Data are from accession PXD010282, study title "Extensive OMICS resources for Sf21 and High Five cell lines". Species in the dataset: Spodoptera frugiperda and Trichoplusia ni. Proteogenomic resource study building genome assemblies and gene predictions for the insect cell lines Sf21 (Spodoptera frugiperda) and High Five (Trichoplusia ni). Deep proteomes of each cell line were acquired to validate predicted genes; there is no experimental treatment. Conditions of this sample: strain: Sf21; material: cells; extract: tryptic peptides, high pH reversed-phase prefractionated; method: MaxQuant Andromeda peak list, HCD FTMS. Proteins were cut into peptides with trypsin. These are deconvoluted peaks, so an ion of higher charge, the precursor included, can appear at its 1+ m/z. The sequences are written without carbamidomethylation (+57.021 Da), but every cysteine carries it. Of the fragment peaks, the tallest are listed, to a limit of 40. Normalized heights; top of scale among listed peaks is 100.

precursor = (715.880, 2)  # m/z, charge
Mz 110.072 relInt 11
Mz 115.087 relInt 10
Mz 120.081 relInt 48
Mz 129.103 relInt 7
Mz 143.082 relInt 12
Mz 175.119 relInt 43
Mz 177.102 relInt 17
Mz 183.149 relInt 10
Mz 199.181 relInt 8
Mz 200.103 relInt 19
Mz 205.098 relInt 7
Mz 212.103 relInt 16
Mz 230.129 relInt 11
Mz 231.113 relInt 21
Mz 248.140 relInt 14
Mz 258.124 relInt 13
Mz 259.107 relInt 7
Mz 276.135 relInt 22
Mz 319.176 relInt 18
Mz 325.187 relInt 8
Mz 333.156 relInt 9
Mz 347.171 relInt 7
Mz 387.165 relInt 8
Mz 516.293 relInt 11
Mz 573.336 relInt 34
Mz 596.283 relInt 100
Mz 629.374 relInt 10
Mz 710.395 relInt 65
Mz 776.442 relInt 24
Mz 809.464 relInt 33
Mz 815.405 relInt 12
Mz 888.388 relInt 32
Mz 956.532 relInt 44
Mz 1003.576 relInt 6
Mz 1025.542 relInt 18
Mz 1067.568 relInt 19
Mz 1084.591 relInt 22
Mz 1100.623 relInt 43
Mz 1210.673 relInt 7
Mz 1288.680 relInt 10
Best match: AAGFQFVHGLLDR, probability 0.99
Theoretical neutral mass: 1429.7466 Da; Explained intensity: 55%; Bonds covered: 8 of 12; Measured neutral mass: 1429.745 Da; Residues whose order the peaks leave open: G9-D12
Labelled peaks:
Mz 110.072 relInt 11 label H immonium
Mz 115.087 relInt 10 label a2
Mz 120.081 relInt 48 label F immonium
Mz 129.103 relInt 7 label unknown
Mz 143.082 relInt 12 label b2
Mz 175.119 relInt 43 label y1
Mz 177.102 relInt 17 label internal GF-CO
Mz 183.149 relInt 10 label unknown
Mz 199.181 relInt 8 label unknown
Mz 200.103 relInt 19 label b3
Mz 205.098 relInt 7 label internal GF
Mz 212.103 relInt 16 label unknown
Mz 230.129 relInt 11 label unknown
Mz 231.113 relInt 21 label unknown
Mz 248.140 relInt 14 label internal FQ-CO
Mz 258.124 relInt 13 label unknown
Mz 259.107 relInt 7 label unknown
Mz 276.135 relInt 22 label internal FQ
Mz 319.176 relInt 18 label a4
Mz 325.187 relInt 8 label unknown
Mz 333.156 relInt 9 label internal GFQ
Mz 347.171 relInt 7 label b4
Mz 387.165 relInt 8 label unknown
Mz 516.293 relInt 11 label unknown
Mz 573.336 relInt 34 label y5
Mz 596.283 relInt 100 label unknown
Mz 629.374 relInt 10 label unknown
Mz 710.395 relInt 65 label y6
Mz 776.442 relInt 24 label unknown
Mz 809.464 relInt 33 label y7
Mz 815.405 relInt 12 label unknown
Mz 888.388 relInt 32 label unknown
Mz 956.532 relInt 44 label y8
Mz 1003.576 relInt 6 label unknown
Mz 1025.542 relInt 18 label unknown
Mz 1067.568 relInt 19 label y9-NH3
Mz 1084.591 relInt 22 label y9
Mz 1100.623 relInt 43 label unknown
Mz 1210.673 relInt 7 label unknown
Mz 1288.680 relInt 10 label y11